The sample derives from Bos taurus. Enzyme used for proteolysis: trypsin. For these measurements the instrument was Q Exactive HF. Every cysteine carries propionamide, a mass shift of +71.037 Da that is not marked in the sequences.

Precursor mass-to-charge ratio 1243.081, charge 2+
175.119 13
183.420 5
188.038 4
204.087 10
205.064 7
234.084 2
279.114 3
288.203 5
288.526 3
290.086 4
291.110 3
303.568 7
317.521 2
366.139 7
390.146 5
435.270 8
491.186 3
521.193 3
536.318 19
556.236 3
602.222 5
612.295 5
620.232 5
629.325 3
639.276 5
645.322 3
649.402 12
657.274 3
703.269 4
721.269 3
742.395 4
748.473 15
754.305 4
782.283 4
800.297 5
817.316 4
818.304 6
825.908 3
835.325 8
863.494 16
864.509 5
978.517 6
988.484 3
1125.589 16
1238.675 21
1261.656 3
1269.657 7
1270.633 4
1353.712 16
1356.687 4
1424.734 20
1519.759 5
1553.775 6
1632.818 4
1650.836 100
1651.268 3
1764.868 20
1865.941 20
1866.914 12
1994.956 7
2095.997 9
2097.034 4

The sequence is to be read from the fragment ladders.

Converting the precursor at m/z 1243.081 (2+) to neutral mass gives 2484.147 Da.

y-ion ladder, read starting at the C-terminus, from H2O plus a proton (19.018):
y1 175.119: +156.101 = R
y2 288.203: +113.084 = L/I
y3 435.270: +147.067 = F
y4 536.318: +101.048 = T
y5 649.402: +113.084 = L/I
y6 748.473: +99.071 = V
y7 863.494: +115.021 = D
y8 978.517: +115.023 = D
y9 1125.589: +147.072 = F
y10 1238.675: +113.086 = L/I
y11 1353.712: +115.037 = D
y12 1424.734: +71.022 = A
y13 1553.775: +129.041 = E
y14 1650.836: +97.061 = P
y15 1764.868: +114.032 = N
y17 1994.956: +230.088 = possibly E + T
y18 2095.997: +101.041 = T
The whole peptide (MH+) lies 389.16 above the last y ion, matching an unresolved gap

b series read N-terminus first; origin at a proton (1.007):
b2 205.064: +204.057 = possibly G + M(+15.99)
b4 390.146: +185.082 = possibly A + N, or G + Q
b5 491.186: +101.040 = T
b6 620.232: +129.046 = E
b7 721.269: +101.037 = T
b8 835.325: +114.056 = N

Combined: <204.057><185.082>TETNPEADLFDDVLTFLR. These steps give only the mass of each gap. Read L as L or I.

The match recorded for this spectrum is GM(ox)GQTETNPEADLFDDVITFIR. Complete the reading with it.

The gap of 204.057 is GM(ox), calculated 204.057.
The gap of 185.082 is GQ, calculated 185.080.
Whole peptide: calculated 2484.148 Da, measured 2484.147.

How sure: firm, 99%
What each peak is: 175.119 (y1+); 205.064 (b2+); 288.203 (y2+); 390.146 (b4+); 435.270 (y3+); 491.186 (b5+); 536.318 (y4+); 556.236 (b6-CH4SO+); 602.222 (b6-H2O+); 620.232 (b6+); 649.402 (y5+); 703.269 (b7-H2O+); 721.269 (b7+); 748.473 (y6+); 817.316 (b8-H2O+); 818.304 (b8-NH3+); 825.908 (y14++); 835.325 (b8+); 863.494 (y7+); 978.517 (y8+); 1125.589 (y9+); 1238.675 (y10+); 1353.712 (y11+); 1424.734 (y12+); 1553.775 (y13+); 1632.818 (y14-H2O+); 1650.836 (y14+); 1764.868 (y15+); 1865.941 (y16+); 1994.956 (y17+); 2095.997 (y18+)